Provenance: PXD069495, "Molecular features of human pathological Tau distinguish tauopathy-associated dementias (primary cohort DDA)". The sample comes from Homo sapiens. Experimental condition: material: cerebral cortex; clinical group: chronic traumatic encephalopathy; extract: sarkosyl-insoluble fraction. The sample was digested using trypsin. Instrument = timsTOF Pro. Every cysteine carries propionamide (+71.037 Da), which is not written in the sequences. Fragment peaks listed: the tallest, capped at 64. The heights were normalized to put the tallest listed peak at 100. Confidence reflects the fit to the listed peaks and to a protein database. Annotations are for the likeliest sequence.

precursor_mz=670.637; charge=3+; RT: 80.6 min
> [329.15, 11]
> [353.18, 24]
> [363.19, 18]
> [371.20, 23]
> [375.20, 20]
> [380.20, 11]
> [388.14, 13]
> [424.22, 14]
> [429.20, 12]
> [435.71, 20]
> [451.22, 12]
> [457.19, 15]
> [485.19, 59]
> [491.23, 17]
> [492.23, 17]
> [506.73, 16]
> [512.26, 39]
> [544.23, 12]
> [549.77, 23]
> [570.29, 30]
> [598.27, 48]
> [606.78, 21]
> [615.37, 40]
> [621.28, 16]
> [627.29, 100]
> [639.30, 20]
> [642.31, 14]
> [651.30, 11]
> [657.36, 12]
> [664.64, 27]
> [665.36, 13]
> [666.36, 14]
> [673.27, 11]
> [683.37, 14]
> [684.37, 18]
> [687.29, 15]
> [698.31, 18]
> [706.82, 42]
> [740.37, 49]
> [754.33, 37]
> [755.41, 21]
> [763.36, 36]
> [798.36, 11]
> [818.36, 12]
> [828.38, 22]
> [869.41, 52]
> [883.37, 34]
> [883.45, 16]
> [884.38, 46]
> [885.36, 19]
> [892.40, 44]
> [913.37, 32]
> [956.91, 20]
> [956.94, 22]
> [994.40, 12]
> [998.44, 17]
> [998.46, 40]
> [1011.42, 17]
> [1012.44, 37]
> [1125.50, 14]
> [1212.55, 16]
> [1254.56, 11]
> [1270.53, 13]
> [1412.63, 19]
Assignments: 375.20: y(3) +AER; 512.26: y(4) +H; 627.29: y(5) +D; 740.37: y(6) +I; 869.41: y(7) +E; 998.46: y(8) +E; 1212.55: y(10) +DV; 606.78: y(10)^2; 1412.63: y(12) +AE; 706.82: y(12)^2; 763.36: y(13)^2 +L; 892.40: y(15)^2 +EE; 956.91: y(16)^2 +E; 485.19: b(4); 598.27: b(5) +L; 798.36: b(7) +AE; 913.37: b(8) +D; 1012.44: b(9) +V; 1270.53: b(11) +EE; 818.36: b(14)^2 +IDH; 698.31: y(12)-NH3^2; 651.30: b(6)-H2O; 457.19: a(4); 664.64: prec-H2O^3; 388.14: internal-EEE; 429.20: internal-LAED
Suggested sequence: PEEELAEDVEEIDHAER, 0.99
Modifications: none | Molecular formula: C83H128N22O36 | Bonds covered: 12 of 16 | Residues whose order the peaks leave open: A6-E7, A15-R17